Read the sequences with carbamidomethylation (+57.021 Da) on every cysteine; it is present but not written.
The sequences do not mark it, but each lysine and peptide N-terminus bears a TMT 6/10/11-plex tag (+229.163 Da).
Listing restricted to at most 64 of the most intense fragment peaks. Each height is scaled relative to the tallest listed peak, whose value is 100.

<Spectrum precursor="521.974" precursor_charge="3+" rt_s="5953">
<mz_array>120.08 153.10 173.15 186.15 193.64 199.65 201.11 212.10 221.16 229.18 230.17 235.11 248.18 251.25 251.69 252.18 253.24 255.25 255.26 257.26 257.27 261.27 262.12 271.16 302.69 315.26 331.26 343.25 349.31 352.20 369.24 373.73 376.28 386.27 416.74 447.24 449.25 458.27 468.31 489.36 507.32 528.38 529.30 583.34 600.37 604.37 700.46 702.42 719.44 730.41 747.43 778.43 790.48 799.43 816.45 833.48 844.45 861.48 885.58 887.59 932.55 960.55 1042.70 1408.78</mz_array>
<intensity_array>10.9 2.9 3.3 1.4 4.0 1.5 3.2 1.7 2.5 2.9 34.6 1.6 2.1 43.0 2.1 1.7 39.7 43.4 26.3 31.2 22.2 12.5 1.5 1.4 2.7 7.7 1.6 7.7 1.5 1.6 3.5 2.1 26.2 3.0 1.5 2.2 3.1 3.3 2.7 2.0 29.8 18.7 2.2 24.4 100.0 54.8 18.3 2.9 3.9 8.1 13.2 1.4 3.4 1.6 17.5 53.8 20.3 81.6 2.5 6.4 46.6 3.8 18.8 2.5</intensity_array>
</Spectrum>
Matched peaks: immonium F at 120.08, b1^2 at 193.64, tag ion at 230.17, int. FN at 262.12, y3^2 at 302.69, y1 at 376.28, b1 at 386.27, b2-NH3 at 468.31, y2 at 507.32, b7^2 at 529.30, b3-NH3 at 583.34, b3 at 600.37, y3 at 604.37, a4 at 719.44, b4-NH3 at 730.41, b4 at 747.43, a5 at 833.48, b5-NH3 at 844.45, b5 at 861.48, a6 at 932.55, b6 at 960.55
Sequence: RVDFNVPMK (confident)
Explained intensity: 58%
Cleavages seen: 7 of 8
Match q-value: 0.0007
Taxon: Cyprinodon variegatus
Neutral mass: 1562.900 Da
Order taken from the database: V2-D3

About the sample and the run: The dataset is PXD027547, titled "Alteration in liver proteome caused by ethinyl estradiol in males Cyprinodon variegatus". The sample was obtained from Cyprinodon variegatus. Sample details: run type: fraction series; material: liver; sex: male; TMT mix: 5 ethinyl estradiol 100 ng/L pools and 5 solvent control (DMSO) pools; time: 7 days exposure. The proteins underwent trypsin digestion. Measurements were performed with LTQ Orbitrap Elite as the instrument.